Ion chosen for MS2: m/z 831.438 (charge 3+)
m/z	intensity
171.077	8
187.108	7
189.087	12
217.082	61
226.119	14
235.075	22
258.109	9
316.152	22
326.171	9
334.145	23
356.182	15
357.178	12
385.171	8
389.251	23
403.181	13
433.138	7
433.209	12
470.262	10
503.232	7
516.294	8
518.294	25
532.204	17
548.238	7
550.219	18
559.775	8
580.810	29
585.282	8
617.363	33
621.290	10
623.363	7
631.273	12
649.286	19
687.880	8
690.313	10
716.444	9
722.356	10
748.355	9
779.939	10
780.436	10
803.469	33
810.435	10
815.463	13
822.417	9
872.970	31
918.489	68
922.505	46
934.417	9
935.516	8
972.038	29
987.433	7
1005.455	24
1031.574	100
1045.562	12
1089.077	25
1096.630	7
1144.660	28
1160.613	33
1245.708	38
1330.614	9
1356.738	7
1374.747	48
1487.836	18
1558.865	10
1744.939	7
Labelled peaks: 389.251 (y3+); 518.294 (y4+); 617.363 (y5+); 803.469 (y7+); 918.489 (y8+); 1031.574 (y9+); 516.294 (y9++); 1144.660 (y10+); 1245.708 (y11+); 623.363 (y11++); 1374.747 (y12+); 687.880 (y12++); 1487.836 (y13+); 1558.865 (y14+); 779.939 (y14++); 815.463 (y15++); 1744.939 (y16+); 872.970 (y16++); 922.505 (y17++); 972.038 (y18++); 1045.562 (y19++); 1089.077 (y20++); 217.082 (b2+); 316.152 (b3+); 403.181 (b4+); 550.219 (b5+); 649.286 (b6+); 748.355 (b7+); 934.417 (b9+); 1005.455 (b10+); 1356.738 (y12-H2O+); 385.171 (b4-H2O+); 532.204 (b5-H2O+); 631.273 (b6-H2O+); 1330.614 (b13-H2O+); 189.087 (a2+); 621.290 (a6+); 187.108 (int. VS); 235.075 (int. SM(ox)); 258.109 (int. DAA); 334.145 (int. VSM(ox)); 357.178 (int. VDAA); 433.209 (int. VSM(ox)V); 780.436 (y14++ 13C)
Leading candidate: TDVSM(ox)VVDAAIETIIDSVVEGK(cam)K (0.25); or TDVSM(ox)VVDAAIETIIDSVVEGKK(cam) (0.10)
The peaks do not settle the modification site.
Precursor neutral mass: 2491.292 Da

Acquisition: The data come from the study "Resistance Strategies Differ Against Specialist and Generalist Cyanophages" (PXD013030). The sample: organism: Synechococcus; treatment: cyanophage infection. The protease used was trypsin. The peptide ions were fragmented by HCD; the mass spectrometer was Q Exactive.